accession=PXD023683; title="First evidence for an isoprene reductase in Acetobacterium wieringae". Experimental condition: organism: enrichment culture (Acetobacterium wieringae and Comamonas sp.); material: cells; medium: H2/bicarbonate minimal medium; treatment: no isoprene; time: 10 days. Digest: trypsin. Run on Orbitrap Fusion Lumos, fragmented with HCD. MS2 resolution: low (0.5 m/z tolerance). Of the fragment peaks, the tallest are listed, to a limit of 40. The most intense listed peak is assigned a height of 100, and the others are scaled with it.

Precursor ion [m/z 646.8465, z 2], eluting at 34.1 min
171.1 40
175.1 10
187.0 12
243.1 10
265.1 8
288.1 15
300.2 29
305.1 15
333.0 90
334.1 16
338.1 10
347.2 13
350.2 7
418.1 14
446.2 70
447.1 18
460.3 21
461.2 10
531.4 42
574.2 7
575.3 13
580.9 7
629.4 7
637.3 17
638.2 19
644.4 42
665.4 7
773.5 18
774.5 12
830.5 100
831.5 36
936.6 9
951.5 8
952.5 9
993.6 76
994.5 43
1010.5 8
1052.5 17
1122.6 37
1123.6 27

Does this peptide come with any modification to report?
Negative.

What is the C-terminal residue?
R, that is, arginine.

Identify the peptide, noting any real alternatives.
GIEYGEIALTAR (prob. 99%)

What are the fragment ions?
- y1, 175.1
- y3, 347.2
- y4, 460.3
- y5, 531.4
- y6, 644.4
- y7, 773.5
- y8, 830.5
- y9, 993.6
- y10, 1122.6
- b2, 171.1
- b3, 300.2
- parent-H2O++, 638.2
- y8 iso1, 831.5
- y9 iso1, 994.5
- y10 iso1, 1123.6